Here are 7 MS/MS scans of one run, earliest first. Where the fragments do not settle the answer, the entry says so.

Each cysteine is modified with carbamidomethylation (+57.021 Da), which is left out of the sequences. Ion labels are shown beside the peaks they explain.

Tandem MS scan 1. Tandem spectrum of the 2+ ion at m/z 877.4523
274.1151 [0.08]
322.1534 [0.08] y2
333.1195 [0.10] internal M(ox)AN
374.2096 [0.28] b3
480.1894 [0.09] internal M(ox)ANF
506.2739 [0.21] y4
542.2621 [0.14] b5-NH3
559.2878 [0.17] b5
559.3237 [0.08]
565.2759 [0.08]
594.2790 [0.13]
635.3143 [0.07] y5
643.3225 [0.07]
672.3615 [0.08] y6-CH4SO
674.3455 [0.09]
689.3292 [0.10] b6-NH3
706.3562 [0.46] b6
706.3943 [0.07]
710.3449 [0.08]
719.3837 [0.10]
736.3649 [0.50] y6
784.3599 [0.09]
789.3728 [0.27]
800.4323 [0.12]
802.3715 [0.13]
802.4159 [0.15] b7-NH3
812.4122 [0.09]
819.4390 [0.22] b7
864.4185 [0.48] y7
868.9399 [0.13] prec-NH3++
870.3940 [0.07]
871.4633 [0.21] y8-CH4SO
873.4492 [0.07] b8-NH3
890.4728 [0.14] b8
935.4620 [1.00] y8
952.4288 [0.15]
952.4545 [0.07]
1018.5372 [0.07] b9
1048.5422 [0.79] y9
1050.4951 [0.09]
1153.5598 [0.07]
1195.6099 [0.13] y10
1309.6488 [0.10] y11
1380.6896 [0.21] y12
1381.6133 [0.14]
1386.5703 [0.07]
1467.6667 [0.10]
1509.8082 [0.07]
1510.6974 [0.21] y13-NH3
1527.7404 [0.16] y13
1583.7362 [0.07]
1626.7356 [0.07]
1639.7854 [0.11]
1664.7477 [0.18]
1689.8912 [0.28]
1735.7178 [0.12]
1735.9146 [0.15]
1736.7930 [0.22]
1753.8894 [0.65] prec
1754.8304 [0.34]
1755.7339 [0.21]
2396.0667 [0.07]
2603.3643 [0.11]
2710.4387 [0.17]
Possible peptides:
* ILM(ox)ANFLAQTEALM(ox)R (confidence 99%)

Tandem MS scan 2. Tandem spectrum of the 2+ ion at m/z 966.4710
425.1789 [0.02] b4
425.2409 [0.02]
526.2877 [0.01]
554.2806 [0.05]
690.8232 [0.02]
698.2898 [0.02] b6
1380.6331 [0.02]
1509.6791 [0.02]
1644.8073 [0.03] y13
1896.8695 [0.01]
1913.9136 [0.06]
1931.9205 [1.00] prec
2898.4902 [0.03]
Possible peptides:
* TGEHSWNQEDVLTFLR (confidence 60%)

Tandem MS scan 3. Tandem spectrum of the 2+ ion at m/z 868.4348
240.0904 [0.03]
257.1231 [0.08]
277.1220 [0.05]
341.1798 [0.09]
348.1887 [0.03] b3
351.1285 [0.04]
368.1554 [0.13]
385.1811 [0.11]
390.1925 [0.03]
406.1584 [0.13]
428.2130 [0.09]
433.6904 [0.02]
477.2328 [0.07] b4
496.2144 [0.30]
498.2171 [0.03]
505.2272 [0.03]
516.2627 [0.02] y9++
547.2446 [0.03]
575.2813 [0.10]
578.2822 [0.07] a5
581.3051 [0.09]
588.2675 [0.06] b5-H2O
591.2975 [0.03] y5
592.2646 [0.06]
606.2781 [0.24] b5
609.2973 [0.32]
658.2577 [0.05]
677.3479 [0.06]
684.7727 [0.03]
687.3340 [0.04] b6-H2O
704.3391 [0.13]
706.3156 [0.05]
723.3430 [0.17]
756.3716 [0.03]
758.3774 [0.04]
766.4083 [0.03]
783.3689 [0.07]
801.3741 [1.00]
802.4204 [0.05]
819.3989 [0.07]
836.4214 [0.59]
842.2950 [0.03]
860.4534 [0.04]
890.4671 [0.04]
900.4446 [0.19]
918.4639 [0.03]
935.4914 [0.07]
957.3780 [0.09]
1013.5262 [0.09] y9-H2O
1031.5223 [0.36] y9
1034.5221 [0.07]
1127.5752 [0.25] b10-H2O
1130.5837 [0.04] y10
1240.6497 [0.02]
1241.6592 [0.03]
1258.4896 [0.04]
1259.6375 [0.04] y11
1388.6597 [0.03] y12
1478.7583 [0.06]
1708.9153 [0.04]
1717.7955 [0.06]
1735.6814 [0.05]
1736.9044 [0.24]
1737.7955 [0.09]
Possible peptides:
* SLFEEVPETLSEVEK (confidence 90%)

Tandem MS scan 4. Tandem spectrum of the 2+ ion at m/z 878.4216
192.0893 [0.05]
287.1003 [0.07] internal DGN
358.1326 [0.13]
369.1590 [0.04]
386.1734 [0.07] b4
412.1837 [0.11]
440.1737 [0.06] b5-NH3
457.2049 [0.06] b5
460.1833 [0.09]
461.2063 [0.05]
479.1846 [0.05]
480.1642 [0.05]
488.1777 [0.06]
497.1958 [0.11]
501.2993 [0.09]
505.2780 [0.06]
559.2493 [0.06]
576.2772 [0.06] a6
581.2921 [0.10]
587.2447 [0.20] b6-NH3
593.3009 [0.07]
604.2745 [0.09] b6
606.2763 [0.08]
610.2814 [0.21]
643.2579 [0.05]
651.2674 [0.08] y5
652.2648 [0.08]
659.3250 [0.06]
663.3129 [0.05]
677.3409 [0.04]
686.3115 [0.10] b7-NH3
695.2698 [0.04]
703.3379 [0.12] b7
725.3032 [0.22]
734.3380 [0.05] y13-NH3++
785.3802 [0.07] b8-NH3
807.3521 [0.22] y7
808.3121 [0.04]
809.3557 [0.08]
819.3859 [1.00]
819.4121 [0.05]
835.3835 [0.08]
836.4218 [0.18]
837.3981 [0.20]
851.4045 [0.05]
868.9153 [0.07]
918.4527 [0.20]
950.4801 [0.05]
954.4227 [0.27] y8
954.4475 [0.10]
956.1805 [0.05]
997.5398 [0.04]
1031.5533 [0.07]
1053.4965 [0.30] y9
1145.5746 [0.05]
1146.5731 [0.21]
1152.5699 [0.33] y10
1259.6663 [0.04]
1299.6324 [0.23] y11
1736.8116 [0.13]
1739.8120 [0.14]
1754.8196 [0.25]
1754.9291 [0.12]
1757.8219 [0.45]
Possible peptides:
* VDGNAFVVFGVMEDEK (confidence 90%)

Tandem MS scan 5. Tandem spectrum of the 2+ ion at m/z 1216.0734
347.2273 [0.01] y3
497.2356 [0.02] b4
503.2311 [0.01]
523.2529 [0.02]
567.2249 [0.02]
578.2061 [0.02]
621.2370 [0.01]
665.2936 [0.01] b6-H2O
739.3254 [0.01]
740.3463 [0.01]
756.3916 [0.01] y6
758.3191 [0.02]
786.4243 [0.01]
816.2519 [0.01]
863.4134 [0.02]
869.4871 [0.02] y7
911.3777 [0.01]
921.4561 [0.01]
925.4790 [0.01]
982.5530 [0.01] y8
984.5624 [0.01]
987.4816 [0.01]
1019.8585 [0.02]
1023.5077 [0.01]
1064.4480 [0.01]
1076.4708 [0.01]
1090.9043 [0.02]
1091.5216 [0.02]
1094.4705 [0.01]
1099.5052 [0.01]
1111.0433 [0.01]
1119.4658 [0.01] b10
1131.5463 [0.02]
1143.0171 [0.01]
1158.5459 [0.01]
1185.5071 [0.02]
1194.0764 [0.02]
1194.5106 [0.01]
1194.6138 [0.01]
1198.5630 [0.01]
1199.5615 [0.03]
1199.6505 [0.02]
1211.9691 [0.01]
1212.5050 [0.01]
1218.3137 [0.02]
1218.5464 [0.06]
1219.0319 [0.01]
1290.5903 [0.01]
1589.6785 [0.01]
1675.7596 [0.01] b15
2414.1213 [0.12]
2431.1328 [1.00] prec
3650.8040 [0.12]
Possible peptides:
* YSFVGETGDYNTDIIYM(ox)VLSK (confidence 90%)

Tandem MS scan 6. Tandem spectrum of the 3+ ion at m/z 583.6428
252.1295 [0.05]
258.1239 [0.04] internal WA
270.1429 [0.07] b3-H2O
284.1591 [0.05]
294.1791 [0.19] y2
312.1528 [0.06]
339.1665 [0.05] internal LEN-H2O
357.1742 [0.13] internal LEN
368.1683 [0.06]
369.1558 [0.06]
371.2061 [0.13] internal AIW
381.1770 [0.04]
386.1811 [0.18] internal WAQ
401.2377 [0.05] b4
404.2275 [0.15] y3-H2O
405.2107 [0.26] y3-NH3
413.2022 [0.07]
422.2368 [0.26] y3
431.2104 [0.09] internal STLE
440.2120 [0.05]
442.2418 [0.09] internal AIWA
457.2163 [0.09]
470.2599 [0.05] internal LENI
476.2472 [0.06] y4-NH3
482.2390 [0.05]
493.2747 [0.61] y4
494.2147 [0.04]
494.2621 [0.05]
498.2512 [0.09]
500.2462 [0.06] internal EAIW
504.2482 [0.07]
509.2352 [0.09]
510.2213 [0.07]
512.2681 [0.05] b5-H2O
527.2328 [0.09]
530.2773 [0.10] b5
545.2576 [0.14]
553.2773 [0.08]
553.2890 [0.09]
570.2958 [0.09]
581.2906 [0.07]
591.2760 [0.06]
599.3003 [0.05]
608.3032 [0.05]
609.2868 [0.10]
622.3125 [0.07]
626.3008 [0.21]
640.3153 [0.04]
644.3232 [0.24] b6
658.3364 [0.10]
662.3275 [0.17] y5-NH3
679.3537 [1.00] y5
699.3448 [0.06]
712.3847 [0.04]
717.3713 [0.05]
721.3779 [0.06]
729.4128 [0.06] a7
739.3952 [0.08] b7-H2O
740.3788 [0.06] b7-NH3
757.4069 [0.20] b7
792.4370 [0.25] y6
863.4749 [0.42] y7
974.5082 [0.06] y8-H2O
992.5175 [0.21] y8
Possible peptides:
* VSTLENIEAIWAQFK (confidence 99%)

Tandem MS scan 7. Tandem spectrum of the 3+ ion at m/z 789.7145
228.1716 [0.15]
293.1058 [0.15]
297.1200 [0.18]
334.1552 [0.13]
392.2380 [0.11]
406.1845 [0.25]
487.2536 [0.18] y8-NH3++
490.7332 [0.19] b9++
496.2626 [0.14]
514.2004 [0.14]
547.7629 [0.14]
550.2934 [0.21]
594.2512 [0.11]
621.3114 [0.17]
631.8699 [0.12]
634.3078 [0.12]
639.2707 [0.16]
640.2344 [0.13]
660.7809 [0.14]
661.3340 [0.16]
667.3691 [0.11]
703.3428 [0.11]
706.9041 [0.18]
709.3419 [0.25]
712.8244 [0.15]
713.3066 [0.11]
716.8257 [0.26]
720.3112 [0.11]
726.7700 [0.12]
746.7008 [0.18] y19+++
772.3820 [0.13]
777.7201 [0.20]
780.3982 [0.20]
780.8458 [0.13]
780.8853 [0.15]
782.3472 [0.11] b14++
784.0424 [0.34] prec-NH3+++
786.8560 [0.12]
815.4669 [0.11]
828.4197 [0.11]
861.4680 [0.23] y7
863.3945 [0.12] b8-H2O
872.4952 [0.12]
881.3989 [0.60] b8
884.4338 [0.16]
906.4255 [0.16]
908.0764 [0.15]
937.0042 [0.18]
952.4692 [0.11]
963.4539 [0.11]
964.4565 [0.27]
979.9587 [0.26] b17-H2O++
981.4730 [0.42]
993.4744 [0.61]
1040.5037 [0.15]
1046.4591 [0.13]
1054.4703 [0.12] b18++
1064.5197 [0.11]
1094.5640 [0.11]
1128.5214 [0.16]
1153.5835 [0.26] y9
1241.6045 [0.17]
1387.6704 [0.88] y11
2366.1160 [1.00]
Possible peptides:
* ELHSEVDAVFSYEGHLYMIK (confidence 90%)

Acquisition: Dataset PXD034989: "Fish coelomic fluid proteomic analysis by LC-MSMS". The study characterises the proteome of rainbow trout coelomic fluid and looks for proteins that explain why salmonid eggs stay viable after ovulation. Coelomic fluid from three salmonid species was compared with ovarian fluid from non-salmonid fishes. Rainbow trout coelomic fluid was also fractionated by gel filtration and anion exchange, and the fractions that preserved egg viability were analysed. The proteins had been digested by trypsin. Measured on timsTOF Pro.